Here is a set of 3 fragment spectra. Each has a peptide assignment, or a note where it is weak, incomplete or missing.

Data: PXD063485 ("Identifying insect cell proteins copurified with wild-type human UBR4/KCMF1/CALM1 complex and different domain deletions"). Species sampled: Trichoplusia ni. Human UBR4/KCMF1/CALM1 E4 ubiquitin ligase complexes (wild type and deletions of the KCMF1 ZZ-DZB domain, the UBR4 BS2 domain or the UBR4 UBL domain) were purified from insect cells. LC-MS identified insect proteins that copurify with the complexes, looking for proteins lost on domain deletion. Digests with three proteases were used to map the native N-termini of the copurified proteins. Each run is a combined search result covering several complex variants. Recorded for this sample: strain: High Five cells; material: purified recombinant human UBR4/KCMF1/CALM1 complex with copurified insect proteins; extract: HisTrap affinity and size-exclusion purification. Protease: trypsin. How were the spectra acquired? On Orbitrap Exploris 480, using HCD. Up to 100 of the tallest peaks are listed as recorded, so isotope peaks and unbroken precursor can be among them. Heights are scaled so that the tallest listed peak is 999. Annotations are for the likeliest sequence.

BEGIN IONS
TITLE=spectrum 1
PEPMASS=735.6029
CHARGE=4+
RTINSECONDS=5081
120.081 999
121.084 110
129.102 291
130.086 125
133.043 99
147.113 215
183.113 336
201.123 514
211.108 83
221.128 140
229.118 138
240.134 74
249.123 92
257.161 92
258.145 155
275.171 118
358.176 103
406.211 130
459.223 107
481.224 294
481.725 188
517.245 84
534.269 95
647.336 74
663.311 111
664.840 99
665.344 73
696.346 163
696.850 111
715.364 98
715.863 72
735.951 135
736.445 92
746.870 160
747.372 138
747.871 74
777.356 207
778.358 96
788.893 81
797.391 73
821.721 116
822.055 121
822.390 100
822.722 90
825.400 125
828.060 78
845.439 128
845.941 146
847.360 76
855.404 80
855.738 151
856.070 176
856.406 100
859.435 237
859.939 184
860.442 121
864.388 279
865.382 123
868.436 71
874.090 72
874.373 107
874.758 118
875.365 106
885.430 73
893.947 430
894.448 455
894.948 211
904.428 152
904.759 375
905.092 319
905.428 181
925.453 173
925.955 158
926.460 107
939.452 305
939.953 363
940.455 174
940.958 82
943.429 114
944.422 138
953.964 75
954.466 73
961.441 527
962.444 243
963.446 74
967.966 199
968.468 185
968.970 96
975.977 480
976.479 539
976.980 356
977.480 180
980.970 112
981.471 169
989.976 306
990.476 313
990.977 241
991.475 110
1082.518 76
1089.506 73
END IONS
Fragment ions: nothing assigned
Best candidate: no peptide assigned

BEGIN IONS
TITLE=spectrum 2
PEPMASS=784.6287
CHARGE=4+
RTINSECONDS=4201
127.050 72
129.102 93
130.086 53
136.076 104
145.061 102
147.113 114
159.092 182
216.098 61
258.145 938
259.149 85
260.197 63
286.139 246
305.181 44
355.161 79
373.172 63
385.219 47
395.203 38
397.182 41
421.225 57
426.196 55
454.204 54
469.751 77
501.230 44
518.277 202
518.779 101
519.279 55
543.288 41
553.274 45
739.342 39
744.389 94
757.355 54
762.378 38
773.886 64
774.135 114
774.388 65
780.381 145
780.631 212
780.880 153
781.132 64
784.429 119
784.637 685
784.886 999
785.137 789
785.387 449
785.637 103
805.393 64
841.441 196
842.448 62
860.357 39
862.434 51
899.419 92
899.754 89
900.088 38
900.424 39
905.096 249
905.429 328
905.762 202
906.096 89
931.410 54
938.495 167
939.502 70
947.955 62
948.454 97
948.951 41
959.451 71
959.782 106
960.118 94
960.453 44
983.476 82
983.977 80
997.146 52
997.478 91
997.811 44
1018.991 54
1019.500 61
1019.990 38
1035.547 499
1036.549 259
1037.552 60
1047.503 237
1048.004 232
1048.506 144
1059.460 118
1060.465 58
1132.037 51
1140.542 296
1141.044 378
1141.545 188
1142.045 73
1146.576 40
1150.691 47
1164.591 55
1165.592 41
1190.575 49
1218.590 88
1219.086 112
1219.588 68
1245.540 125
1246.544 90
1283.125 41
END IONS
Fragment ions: 147.113 [y1], 305.181 [y3], 744.389 [y7], 841.441 [y8], 421.225 [y8^2], 938.495 [y9], 469.751 [y9^2], 1035.547 [y10], 518.277 [y10^2], 1164.591 [y11], 947.955 [y18^2], 983.476 [y19^2], 1018.991 [y20^2], 1047.503 [y21^2], 1140.542 [y22^2], 1218.590 [y24^2], 286.139 [b2], 373.172 [b3], 501.230 [b5], 129.102 [y1-H2O], 130.086 [y1-NH3], 1146.576 [y11-H2O], 1132.037 [y22-NH3^2], 355.161 [b3-H2O], 426.196 [b4-H2O], 739.342 [b9-H2O], 145.061 [a1], 258.145 [a2], 216.098 [internal SAG], 159.092 [W immonium], 259.149 [a2 M+1], 518.779 [y10^2 M+1], 519.279 [y10^2 M+2], 842.448 [y8 M+1], 939.502 [y9 M+1], 948.454 [y18^2 M+1], 948.951 [y18^2 M+2], 983.977 [y19^2 M+1], 1019.500 [y20^2 M+1], 1036.549 [y10 M+1], 1037.552 [y10 M+2], 1048.004 [y21^2 M+1], 1048.506 [y21^2 M+2], 1141.044 [y22^2 M+1], 1141.545 [y22^2 M+2], 1142.045 [y22^2 M+3], 1165.592 [y11 M+1], 1219.086 [y24^2 M+1], 1219.588 [y24^2 M+2]
Best candidate: (cam)-DLSAGAGAGVWGAAGDAHHNVEPPPPQVDASK
How sure: 60%
Lower-ranked matches: D(cam)LSAGAGAGVWGAAGDAHHNVEPPPPQVDASK, 10%

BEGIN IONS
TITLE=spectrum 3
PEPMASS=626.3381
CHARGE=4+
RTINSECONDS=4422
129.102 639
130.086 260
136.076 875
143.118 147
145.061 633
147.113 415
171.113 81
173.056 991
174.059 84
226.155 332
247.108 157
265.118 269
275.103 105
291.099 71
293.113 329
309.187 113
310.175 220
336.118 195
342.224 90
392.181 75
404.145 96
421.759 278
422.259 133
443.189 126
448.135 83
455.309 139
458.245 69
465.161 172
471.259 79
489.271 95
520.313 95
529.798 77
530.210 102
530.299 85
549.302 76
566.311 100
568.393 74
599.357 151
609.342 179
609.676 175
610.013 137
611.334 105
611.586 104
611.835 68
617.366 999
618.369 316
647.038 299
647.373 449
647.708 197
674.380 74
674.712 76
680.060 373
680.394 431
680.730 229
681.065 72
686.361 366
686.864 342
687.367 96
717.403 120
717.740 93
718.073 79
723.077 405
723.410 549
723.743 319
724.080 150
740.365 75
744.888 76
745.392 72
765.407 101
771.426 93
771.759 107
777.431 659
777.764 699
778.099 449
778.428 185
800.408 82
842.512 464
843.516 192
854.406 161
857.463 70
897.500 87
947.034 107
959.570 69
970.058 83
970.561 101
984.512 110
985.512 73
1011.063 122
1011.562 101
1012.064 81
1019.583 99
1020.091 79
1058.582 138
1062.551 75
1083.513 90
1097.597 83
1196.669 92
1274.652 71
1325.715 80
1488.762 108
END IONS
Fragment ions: 147.113 [y1], 310.175 [y2], 520.313 [y4], 617.366 [y5], 309.187 [y5^2], 842.512 [y7], 421.759 [y7^2], 1058.582 [y9], 529.798 [y9^2], 1274.652 [y11], 686.361 [y12^2], 609.342 [y16^3], 970.058 [y17^2], 647.038 [y17^3], 1019.583 [y18^2], 680.060 [y18^3], 723.077 [y19^3], 777.431 [y20^3], 173.056 [b1], 336.118 [b2], 465.161 [b3], 566.311 [b9^2], 129.102 [y1-H2O], 130.086 [y1-NH3], 1011.063 [y18-NH3^2], 145.061 [a1], 143.118 [internal IG-CO], 171.113 [internal IG], 226.155 [internal PK], 265.118 [internal YE-CO], 275.103 [internal YE-H2O], 293.113 [internal YE], 342.224 [internal GRK], 392.181 [internal YEV], 455.309 [internal IGRK], 471.259 [internal PPLY], 530.210 [internal PSESE], 136.076 [Y immonium], 174.059 [b1 M+1], 422.259 [y7^2 M+1], 530.299 [y9^2 M+1], 609.676 [y16^3 M+1], 610.013 [y16^3 M+2], 618.369 [y5 M+1], 647.373 [y17^3 M+1], 647.708 [y17^3 M+2], 680.394 [y18^3 M+1], 680.730 [y18^3 M+2], 681.065 [y18^3 M+3], 686.864 [y12^2 M+1], 687.367 [y12^2 M+2], 723.410 [y19^3 M+1], 723.743 [y19^3 M+2], 724.080 [y19^3 M+3], 777.764 [y20^3 M+1], 778.099 [y20^3 M+2], 778.428 [y20^3 M+3], 843.516 [y7 M+1], 970.561 [y17^2 M+1], 1011.562 [y18-NH3^2 M+1], 1012.064 [y18-NH3^2 M+2], 1020.091 [y18^2 M+1]
Best candidate: (carb)-EYEVIGRKLPSESEPKPPLYK
How sure: 85%
PTMs: carbamylation on the N-terminus
Chemical formula: C114H180N28O35
Intensity explained: 83%
Protein: 60S ribosomal protein L18a (LOC113498267, A0A7E5W0B5)